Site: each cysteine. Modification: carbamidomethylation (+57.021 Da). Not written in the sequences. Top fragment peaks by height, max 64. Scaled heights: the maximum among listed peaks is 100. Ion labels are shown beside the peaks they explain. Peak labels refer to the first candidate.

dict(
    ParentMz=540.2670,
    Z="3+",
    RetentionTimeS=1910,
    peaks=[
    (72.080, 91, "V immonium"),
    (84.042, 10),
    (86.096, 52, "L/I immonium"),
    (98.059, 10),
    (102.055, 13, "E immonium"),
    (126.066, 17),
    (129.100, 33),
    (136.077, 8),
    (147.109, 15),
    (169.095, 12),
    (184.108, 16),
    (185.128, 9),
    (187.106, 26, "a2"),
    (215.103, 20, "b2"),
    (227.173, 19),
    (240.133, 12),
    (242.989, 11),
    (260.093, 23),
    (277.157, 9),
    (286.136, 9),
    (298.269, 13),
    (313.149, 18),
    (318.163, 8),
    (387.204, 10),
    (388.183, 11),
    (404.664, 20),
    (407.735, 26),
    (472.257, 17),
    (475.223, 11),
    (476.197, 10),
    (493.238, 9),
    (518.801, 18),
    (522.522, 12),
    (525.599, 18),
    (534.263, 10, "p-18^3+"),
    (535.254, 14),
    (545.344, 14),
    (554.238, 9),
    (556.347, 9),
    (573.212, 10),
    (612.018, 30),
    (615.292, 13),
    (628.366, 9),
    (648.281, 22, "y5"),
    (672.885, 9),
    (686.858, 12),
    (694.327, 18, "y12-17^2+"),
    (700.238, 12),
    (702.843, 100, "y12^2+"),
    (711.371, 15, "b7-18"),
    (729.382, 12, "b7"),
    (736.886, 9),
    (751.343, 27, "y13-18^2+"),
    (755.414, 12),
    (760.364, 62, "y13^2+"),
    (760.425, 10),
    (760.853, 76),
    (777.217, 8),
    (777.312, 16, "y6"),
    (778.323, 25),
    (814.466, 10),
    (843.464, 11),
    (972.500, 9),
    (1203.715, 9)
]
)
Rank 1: VDGIKDTLENEEEK - 0.90
Formula: C67H111N17O29 | Calculated mass: 1617.7734 Da | Mass error: +3.6 ppm | Matched intensity: 40% | Cleavages seen: 5 of 13

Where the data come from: Sample species: Morus alba. Conditions of this sample: material: suspension culture cells; extract: total protein, phenol extraction, tryptic digest. Digestion enzyme: trypsin. Precursors were fragmented using CID; instrument: 6550 iFunnel Q-TOF LC/MS.